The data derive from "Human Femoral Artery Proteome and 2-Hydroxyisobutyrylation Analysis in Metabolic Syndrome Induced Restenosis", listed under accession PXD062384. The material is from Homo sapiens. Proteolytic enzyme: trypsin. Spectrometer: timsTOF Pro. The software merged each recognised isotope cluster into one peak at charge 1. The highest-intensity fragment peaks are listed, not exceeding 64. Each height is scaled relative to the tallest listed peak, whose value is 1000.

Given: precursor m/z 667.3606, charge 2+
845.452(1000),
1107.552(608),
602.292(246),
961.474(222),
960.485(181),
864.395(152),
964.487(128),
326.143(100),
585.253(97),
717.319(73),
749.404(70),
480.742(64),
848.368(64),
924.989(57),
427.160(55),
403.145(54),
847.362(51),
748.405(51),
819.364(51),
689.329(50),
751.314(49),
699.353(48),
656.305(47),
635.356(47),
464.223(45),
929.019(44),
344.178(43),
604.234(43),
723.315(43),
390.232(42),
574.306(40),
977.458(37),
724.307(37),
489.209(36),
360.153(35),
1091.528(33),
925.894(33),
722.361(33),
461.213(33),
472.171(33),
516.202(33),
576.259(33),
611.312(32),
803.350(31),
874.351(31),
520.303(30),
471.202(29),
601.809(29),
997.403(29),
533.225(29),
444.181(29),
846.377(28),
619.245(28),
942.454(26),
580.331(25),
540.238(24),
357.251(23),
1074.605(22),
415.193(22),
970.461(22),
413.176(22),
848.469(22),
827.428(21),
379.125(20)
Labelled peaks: y3+ at 357.251 | y4+ at 520.303 | y6+ at 748.405 | y7+ at 845.452 | y8+ at 960.485 | y8++ at 480.742 | y9+ at 1107.552 | b8+ at 977.458 | y8-H2O+ at 942.454 | y10-H2O++ at 601.809 | int. FDP at 360.153 | int. PNNY at 489.209 | int. PNNYL at 602.292
Peptide: LIFDPNNYLPK
Assignment confidence: very strong
Mods: none | Mass error: -0.9 ppm | Share of listed intensity explained: 49% | Bond coverage: 6 of 10 | From protein: Apolipoprotein B-100 (APOB, P04114) | Position in protein: 659-669 | Taxon: Homo sapiens | Neutral mass: 1332.707 Da | Residues whose order the peaks leave open: L9-K11